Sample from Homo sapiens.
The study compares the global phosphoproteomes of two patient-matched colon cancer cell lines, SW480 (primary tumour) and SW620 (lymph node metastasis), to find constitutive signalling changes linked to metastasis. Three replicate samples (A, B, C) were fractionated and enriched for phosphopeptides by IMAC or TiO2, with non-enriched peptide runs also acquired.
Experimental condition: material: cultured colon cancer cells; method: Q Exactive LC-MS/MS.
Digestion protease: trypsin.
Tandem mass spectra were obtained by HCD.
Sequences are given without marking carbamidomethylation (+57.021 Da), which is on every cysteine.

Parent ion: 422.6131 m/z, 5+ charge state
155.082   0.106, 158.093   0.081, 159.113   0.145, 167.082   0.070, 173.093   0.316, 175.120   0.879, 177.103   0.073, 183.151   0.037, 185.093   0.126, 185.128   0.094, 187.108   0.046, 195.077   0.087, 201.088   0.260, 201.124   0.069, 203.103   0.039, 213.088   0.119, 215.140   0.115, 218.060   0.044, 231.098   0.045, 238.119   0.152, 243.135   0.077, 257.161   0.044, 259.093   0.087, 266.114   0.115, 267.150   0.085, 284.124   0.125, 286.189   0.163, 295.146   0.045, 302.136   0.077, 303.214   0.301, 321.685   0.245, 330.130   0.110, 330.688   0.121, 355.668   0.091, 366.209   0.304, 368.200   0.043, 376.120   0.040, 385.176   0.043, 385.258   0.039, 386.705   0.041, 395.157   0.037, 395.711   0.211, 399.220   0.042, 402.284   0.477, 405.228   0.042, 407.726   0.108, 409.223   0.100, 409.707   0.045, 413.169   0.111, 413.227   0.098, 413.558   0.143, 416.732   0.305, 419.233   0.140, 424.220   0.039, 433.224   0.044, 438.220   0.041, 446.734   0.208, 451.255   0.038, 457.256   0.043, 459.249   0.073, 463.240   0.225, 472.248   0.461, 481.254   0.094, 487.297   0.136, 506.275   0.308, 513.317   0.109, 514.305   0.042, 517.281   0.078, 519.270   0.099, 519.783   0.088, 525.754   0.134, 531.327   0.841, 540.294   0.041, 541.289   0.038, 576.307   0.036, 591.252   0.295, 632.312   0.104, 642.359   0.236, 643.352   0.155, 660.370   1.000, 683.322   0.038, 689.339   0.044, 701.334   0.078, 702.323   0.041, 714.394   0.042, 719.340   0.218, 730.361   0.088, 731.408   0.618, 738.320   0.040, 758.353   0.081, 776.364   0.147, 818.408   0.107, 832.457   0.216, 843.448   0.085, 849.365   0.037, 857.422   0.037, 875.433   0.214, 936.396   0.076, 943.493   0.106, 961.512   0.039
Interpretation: KKMEDSVGCLETAEEVKR
Est. probability: 0.99
Runners-up: nothing close
Elemental formula: C86H149N25O32S2
Theoretical neutral mass: 2108.0242 Da
Bond coverage: 13 of 17
From protein: Myosin-9 (MYH9, P35579)
Protein positions: 1371-1388
Protein's organism: Homo sapiens
Precursor neutral mass: 2108.029 Da
Peaks accounted for: 155.082 internal TA-H2O | 158.093 y1-NH3+ | 159.113 internal SV-CO | 173.093 internal TA | 175.120 y1+ | 187.108 internal SV | 201.088 internal AE | 203.103 internal ET-CO | 213.088 internal ET-H2O | 215.140 internal LE-CO | 218.060 internal GC | 231.098 internal ET | 243.135 internal LE | 257.161 y4-H2O++ | 259.093 internal EE | 284.124 internal DSV-H2O | 286.189 y2-NH3+ | 302.136 internal DSV | 303.214 y2+ | 321.685 y5-H2O++ | 330.130 internal AEE | 330.688 y5++ | 366.209 y6++ | 376.120 internal MED | 385.258 y3-NH3+ | 402.284 y3+ | 407.726 y7-H2O++ | 409.707 b7++ | 416.732 y7++ | 438.220 b8++ | 472.248 y8-H2O++ | 481.254 y8++ | 513.317 y4-H2O+ | 514.305 y4-NH3+ | 517.281 b4+ | 531.327 y4+ | 632.312 b5+ | 642.359 y5-H2O+ | 643.352 y5-NH3+ | 660.370 y5+ | 701.334 b6-H2O+ | 702.323 b6-NH3+ | 719.340 b6+ | 730.361 y13-H2O++ | 731.408 y6+ | 818.408 b7+ | 832.457 y7+ | 857.422 b8-H2O+ | 875.433 b8+ | 943.493 y8-H2O+